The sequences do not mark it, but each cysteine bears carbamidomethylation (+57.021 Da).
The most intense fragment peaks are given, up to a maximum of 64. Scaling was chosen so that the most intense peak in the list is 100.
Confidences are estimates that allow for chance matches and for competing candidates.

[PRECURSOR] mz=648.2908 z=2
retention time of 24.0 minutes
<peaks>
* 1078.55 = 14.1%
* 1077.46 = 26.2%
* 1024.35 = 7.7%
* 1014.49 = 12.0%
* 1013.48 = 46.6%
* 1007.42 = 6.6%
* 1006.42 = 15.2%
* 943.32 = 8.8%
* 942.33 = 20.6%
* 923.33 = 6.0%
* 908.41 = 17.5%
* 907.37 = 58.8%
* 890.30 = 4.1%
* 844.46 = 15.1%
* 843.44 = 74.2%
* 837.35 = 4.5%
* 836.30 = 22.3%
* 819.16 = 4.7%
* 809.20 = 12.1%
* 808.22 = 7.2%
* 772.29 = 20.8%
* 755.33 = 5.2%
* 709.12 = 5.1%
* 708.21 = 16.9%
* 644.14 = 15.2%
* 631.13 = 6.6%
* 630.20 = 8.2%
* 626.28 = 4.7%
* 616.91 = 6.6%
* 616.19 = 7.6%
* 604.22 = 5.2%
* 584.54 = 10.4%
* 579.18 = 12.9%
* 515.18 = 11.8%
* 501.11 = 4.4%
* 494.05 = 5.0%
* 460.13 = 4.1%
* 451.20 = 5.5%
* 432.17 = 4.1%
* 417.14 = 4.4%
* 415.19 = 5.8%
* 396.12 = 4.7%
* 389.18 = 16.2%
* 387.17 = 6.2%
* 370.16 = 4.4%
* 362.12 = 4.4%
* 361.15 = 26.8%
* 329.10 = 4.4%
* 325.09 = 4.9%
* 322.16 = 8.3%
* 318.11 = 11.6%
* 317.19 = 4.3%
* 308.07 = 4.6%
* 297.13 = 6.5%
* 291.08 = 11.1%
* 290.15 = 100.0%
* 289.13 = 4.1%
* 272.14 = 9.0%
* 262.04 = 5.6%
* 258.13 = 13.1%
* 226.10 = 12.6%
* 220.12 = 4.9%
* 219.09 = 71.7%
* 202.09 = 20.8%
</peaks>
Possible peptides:
1) AM(+15.99)AVAQEQEM(+15.99)R (prob. 99%)
PTMs: oxidation on M2 and oxidation on M10; Elemental formula: C50H86N16O20S2; Precursor error: +1.9 ppm; Share of listed intensity explained: 50%; Cleavages seen: 8 of 10; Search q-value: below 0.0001; Source protein: Flotillin-like protein FloA (floA, P54466); Protein positions: 256-266; Species: Bacillus subtilis; Residues the ladder does not order: A1-M2, M10-R11
Identified fragments: [(219.09, "b2"), (262.04, "a3"), (272.14, "b3-H2O"), (290.15, "b3"), (322.16, "y2"), (361.15, "a4"), (389.18, "b4"), (432.17, "a5"), (451.20, "y3"), (460.13, "b5"), (579.18, "y4"), (708.21, "y5"), (709.12, "y5 isotope"), (836.30, "y6"), (837.35, "y6 isotope"), (890.30, "y7-NH3"), (907.37, "y7"), (908.41, "y7 isotope"), (1006.42, "y8"), (1007.42, "y8 isotope"), (1077.46, "y9"), (1078.55, "y9 isotope")]

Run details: Sample from Bacillus subtilis subsp. subtilis NCIB 3610 = ATCC 6051 = DSM 10. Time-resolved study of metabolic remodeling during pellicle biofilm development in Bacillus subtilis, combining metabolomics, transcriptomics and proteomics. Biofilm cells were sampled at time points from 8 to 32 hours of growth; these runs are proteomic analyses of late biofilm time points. Recorded for this sample: strain: NCIB 3610; material: pellicle biofilm cells; time: 32 h. Digest: trypsin. Fragmentation mode: HCD. Fragment tolerance: 0.5 m/z.